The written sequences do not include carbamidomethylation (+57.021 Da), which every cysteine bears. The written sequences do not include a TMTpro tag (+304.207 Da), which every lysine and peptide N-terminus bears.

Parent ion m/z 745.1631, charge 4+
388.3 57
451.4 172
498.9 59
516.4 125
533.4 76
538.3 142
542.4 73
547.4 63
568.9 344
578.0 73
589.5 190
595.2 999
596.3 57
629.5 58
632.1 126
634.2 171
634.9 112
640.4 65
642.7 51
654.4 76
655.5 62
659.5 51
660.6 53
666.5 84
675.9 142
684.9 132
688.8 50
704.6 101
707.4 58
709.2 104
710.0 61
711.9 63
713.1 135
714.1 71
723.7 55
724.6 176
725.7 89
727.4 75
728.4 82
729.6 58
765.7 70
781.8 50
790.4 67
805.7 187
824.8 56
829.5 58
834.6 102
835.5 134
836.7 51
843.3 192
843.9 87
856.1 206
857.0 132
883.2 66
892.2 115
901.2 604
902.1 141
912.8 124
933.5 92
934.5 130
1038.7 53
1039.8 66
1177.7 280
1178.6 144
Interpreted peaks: 451.4 is y1 +K; 538.3 is y2 +S; 666.5 is y3 +Q; 765.7 is y4 +V; 1177.7 is y7 +PWE; 589.5 is y7++; 805.7 is y8++ +K; 856.1 is y9++ +T; 912.8 is y10++ +I; 634.2 is b9++; 684.9 is b10++ +T; 901.2 is b11++ +K; 675.9 is b10-H2O++; 892.2 is b11-H2O++; 1178.6 is y7 13C
Hits:
#1 MTACDLSAITKPWEVQSK (secure)
PTMs: only the fixed ones | Monoisotopic mass: 2976.6234 Da | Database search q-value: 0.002 | Species: Homo sapiens | Neutral mass: 2976.623 Da | Termini: one end was not made by the enzyme

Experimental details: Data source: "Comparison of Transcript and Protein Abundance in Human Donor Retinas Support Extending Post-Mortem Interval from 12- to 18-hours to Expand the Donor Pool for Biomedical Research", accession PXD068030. The sample was taken from Homo sapiens. The study tested whether extending the post-mortem interval from 12 to 18 hours changes transcript and protein abundance in human donor retinas. Paired eyes from 7 donors were used: the right eye retina was preserved at 12 hours and the left eye at 18 hours. Proteins were measured by TMTpro 16-plex quantitative proteomics, with all samples in one multiplex split into high-pH fractions. Retina punches were lysed in SDS/TEAB by bead beating and sonication, then S-Trap trypsin digested and TMTpro 16-plex labelled. The mixture was split into 20 online high-pH fractions, then run on low-pH 140-min RP LC on an Orbitrap Eclipse with SPS-MS3. Experimental condition: material: retina (macular punch inferior to fovea); mixed in multiplex: post-mortem interval 12 h and 18 h, 7 donors; fraction: high pH fraction 33% acetonitrile. Protease for the digest: trypsin. The fragmentation method was CID, and the measurements were made on Orbitrap Eclipse. Low-resolution MS/MS; allow 0.5 m/z on fragment masses.